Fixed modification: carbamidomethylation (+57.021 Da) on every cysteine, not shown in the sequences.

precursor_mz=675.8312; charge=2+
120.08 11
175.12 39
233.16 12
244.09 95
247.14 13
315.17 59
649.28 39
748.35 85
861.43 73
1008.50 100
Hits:
  AGDVFIVTEEDR (confidence 99%)
Modified residues: none; Formula: C58H91N15O22; Theoretical neutral mass: 1349.6463 Da; Error: +1.1 ppm; Cleavages seen: 6 of 11
Fragment matches:
175.12	y1
649.28	y5
748.35	y6
861.43	y7
1008.50	y8
244.09	b3
247.14	VF internal
120.08	imm. F

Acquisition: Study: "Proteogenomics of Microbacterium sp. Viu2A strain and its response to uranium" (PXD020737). The biological source of the sample is Microbacterium sp. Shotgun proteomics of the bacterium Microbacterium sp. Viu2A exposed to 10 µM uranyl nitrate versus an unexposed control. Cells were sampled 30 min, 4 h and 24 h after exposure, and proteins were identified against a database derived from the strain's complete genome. Experimental condition: strain: Viu2A. Proteolysis: trypsin. Which instrument? Q Exactive HF.